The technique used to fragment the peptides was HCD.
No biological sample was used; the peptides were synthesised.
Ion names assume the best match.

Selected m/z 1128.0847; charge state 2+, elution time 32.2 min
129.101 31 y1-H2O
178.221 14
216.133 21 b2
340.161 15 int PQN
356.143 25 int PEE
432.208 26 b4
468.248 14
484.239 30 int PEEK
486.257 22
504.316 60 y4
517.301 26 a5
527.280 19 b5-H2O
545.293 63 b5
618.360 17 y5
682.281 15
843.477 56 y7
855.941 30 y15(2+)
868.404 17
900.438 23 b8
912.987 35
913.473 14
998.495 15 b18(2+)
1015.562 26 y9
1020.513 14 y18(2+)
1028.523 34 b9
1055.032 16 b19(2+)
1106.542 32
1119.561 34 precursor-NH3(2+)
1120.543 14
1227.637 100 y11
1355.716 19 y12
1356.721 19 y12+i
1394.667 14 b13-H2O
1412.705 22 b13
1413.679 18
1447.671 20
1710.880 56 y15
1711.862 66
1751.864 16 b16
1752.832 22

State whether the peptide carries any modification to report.
The answer is no.

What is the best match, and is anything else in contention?
1. SKTDLPEEKPDATPQNPFLK, very strong, 99%

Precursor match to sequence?
The calculated m/z comes out at 1128.0813, for an error of +3.0 ppm.

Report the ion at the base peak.
m/z 1227.637 corresponds to y11, i.e. the last 11 residues (PDATPQNPFLK), charge 1+.

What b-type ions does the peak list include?
b2, b4, b5, b8, b9, b13, b16, b18 and b19.